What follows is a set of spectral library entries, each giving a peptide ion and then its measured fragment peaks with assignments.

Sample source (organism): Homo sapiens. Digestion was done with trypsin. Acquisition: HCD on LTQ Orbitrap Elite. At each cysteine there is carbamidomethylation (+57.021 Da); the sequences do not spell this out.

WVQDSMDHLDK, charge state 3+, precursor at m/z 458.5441
120.081 = 13
129.102 = 32 [y1-H2O]
130.065 = 22
130.086 = 24 [y1-NH3]
132.081 = 30
136.075 = 11
144.081 = 8
147.112 = 33 [y1]
159.091 = 100 [imm W]
161.092 = 7
170.060 = 79
171.091 = 16
175.119 = 10
181.061 = 8
186.127 = 16
187.086 = 14
189.087 = 7
199.088 = 9
200.139 = 23
204.134 = 26
211.108 = 9
213.139 = 12
228.133 = 14
241.134 = 36
244.093 = 8
245.123 = 8
253.094 = 7
258.160 = 46 [a2]
262.139 = 22 [y2]
269.128 = 11
284.161 = 7
286.154 = 7 [b2]
301.150 = 7
318.177 = 23
366.175 = 9 [internal DHL]
375.222 = 15 [y3]
397.147 = 14
414.232 = 7
423.193 = 9 [y7++]
425.145 = 14
431.261 = 39
441.708 = 8
450.220 = 14
462.683 = 7
481.205 = 10 [internal DHLD]
512.286 = 24 [y4]
527.221 = 9
535.729 = 14 [y9-H2O++]
536.225 = 37 [y9-NH3++]
575.304 = 7
614.352 = 16
617.342 = 13
627.309 = 25 [y5]
669.225 = 8
688.386 = 11
697.223 = 10
699.276 = 11
727.430 = 9
758.352 = 9 [y6]
814.302 = 8
845.379 = 17 [y7]
925.333 = 11
960.405 = 28 [y8]
1071.446 = 8 [y9-NH3]
How sure: 99%

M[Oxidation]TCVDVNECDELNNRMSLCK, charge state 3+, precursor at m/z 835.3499
129.065 = 24
129.102 = 29 [y1-H2O]
130.087 = 13 [y1-NH3]
133.043 = 50 [imm C(cam)]
147.113 = 24 [y1]
157.097 = 19
181.108 = 31
185.092 = 13 [b2-CH4SO]
187.107 = 19
209.103 = 64
215.139 = 33 [internal EL-CO]
221.096 = 48 [a2]
232.112 = 48 [internal CV-CO]
243.134 = 21 [internal EL]
249.091 = 47 [b2]
260.106 = 13 [internal CV]
262.085 = 18 [internal TC]
262.129 = 15
280.134 = 16
301.185 = 13
307.142 = 57 [y2]
345.122 = 17 [b3-CH4SO]
365.094 = 16
375.130 = 39 [internal CVD]
409.121 = 50 [b3]
420.227 = 15 [y3]
458.174 = 12
514.168 = 13
632.808 = 18 [y10++]
666.292 = 13
770.341 = 30 [y12++]
813.362 = 24
814.034 = 14
826.352 = 17 [y13-NH3++]
829.700 = 17
883.371 = 24 [y14-NH3++]
891.887 = 90 [y14++]
892.377 = 43
908.448 = 17 [y7]
941.410 = 44 [y15++]
969.374 = 13
990.415 = 20 [y16-NH3++]
998.934 = 100 [y16++]
1022.481 = 18 [y8]
1023.479 = 29
1040.453 = 23
1048.461 = 38 [y17++]
1055.470 = 15
1099.467 = 25 [b18++]
1115.509 = 21
1119.973 = 14 [y18-NH3++]
1127.474 = 40
1135.574 = 27 [y9]
1148.013 = 12
1151.517 = 17
1178.995 = 13 [y19++]
1183.065 = 12
1183.995 = 16
1264.619 = 21 [y10]
1265.604 = 12
1379.628 = 16 [y11]
1428.616 = 13
1539.671 = 23 [y12]
1540.710 = 19
How sure: 99%

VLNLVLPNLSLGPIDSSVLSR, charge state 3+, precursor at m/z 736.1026
120.080 = 48
124.416 = 11
127.087 = 14 [internal GP-CO]
129.102 = 25
136.075 = 25
138.416 = 10
155.081 = 17 [internal GP]
183.149 = 21
185.164 = 39 [a2]
187.148 = 10
212.103 = 23 [internal PN]
213.158 = 30 [b2]
228.133 = 21 [internal LN]
292.860 = 12
306.843 = 10
325.186 = 22 [internal LPN]
327.201 = 44 [b3]
394.208 = 21
412.293 = 12 [a4]
424.258 = 10
437.998 = 10
440.286 = 26 [b4]
487.266 = 28 [y9++]
507.290 = 12
525.304 = 18 [internal PNLSL]
539.353 = 23 [b5]
553.371 = 15
561.334 = 14 [y5]
648.366 = 47 [y6]
652.437 = 25 [b6]
666.962 = 13
763.393 = 75 [y7]
876.482 = 13 [y8]
973.534 = 62 [y9]
1030.549 = 100 [y10]
1032.532 = 12
1143.640 = 24 [y11]
1230.674 = 19 [y12]
2105.993 = 13
How sure: 90%

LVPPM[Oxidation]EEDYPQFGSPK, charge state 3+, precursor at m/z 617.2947
120.080 = 21 [imm F]
129.066 = 5
129.102 = 16 [y1-H2O]
130.086 = 5 [y1-NH3]
136.076 = 100 [imm Y]
147.076 = 7
147.113 = 13 [y1]
159.091 = 6
167.082 = 4
181.096 = 5
185.149 = 4
185.165 = 42 [a2]
198.123 = 6 [internal PQ-CO]
213.159 = 8 [b2]
226.118 = 19 [internal PQ]
226.154 = 10 [y2-H2O]
244.165 = 32 [y2]
331.196 = 9 [y3]
370.206 = 7 [y4-H2O]
372.190 = 14 [y7-NH3++]
380.702 = 43 [y7++]
384.654 = 3
388.217 = 13 [y4]
463.128 = 4
471.190 = 7 [internal PPM[Oxidation]E]
499.220 = 4
517.237 = 9 [internal PQFGS]
535.288 = 39 [y5]
600.233 = 17 [internal PPM[Oxidation]EE]
646.319 = 13 [y6-NH3]
651.261 = 20
663.346 = 19 [y6]
715.258 = 79 [internal PPM[Oxidation]EED]
725.358 = 6
737.415 = 4
738.833 = 4
739.345 = 4
743.396 = 4
760.396 = 61 [y7]
761.410 = 19
762.389 = 6
769.849 = 4
786.320 = 7
787.363 = 13 [y14-CH4SO++]
814.324 = 7
819.360 = 7 [y14++]
819.858 = 8 [y14++ isotope]
850.322 = 8
851.345 = 5
860.311 = 4
878.318 = 29
924.475 = 5
927.426 = 5 [b8]
928.404 = 5
964.429 = 5
1038.470 = 6 [y9]
1090.477 = 4 [b9]
1364.997 = 4
How sure: 99%